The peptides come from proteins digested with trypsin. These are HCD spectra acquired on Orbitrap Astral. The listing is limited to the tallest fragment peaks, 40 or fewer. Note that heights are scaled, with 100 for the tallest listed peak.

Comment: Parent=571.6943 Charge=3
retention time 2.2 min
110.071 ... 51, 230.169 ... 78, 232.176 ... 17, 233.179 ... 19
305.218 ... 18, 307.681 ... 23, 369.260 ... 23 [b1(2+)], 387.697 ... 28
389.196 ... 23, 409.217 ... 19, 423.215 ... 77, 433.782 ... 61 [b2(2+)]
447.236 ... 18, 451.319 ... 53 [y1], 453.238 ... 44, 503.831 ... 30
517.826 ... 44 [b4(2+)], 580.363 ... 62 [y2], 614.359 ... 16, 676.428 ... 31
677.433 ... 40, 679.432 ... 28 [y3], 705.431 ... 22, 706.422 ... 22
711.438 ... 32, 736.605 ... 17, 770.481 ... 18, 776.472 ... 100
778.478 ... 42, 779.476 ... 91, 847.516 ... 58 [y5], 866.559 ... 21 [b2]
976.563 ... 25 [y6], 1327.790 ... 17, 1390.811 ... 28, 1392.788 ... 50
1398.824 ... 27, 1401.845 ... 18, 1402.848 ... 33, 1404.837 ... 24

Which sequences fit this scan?
[+304.2071]-K[+304.2071]EPAVEK[+304.2071], probability 98%

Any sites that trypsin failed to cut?
1 missed, following K1.

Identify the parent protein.
Neurofilament heavy polypeptide (NEFH, P12036), residues 878 to 884.